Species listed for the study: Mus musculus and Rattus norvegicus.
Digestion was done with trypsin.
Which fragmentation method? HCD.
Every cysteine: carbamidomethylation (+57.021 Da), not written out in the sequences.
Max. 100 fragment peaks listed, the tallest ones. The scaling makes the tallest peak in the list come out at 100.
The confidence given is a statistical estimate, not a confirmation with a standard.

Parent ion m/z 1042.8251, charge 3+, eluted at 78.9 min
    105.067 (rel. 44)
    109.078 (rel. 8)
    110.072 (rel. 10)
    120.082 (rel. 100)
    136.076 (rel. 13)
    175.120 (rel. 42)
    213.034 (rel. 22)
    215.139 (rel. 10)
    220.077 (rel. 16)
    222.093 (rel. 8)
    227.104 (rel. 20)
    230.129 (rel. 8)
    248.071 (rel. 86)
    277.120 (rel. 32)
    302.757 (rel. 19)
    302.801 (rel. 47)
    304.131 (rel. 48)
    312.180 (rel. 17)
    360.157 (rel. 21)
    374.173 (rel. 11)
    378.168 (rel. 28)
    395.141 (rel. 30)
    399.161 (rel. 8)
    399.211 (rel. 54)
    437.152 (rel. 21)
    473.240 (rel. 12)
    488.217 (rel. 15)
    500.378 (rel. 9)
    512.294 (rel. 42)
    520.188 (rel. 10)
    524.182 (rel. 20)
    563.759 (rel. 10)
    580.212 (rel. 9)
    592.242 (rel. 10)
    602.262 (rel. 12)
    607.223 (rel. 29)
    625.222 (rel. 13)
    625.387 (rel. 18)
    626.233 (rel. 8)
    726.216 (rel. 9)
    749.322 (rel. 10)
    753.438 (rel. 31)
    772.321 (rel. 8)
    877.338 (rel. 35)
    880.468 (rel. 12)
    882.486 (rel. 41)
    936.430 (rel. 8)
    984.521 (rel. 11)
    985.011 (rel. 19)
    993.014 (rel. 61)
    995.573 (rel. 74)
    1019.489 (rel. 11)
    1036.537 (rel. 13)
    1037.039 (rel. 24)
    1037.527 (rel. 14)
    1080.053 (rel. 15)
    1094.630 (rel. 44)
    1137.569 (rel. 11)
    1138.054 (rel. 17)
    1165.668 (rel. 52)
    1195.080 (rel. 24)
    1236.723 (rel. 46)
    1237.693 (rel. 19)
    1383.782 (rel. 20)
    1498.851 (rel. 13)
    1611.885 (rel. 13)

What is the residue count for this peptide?
Residues: 27.

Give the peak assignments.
{"175.120": "y1", "312.180": "y2", "399.211": "y3", "512.294": "y4", "625.387": "y5", "753.438": "y6", "882.486": "y7", "995.573": "y8", "1094.630": "y9", "1165.668": "y10", "1236.723": "y11", "1383.782": "y12", "1611.885": "y14", "993.014": "y17 2+", "1036.537": "y18 2+", "1080.053": "y19 2+", "1137.569": "y20 2+", "1195.080": "y21 2+", "248.071": "b2", "395.141": "b3", "524.182": "b4", "625.222": "b5", "984.521": "y17-NH3 2+", "607.223": "b5-H2O", "220.077": "a2", "215.139": "internal TI", "227.104": "internal PE", "277.120": "internal FE", "360.157": "internal FET-H2O", "374.173": "internal PEF", "378.168": "internal FET", "437.152": "internal CFE", "488.217": "internal PEFN", "602.262": "internal PEFNN", "110.072": "Imm-H", "120.082": "Imm-F", "1037.039": "y18 2+ isotope"}

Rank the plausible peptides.
SCFETIDDSSPEFNNFAAVLEQILSHR (almost certain, 99%)

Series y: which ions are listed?
y1, y2, y3, y4, y5, y6, y7, y8, y9, y10, y11, y12, y14, y17, y18, y19, y20 and y21.

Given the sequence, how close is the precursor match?
Error +4.3 ppm vs. calculated m/z 1042.8206.

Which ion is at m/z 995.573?
The ion observed at m/z 995.573 is y8. It represents the last 8 residues (LEQILSHR), charge 1+.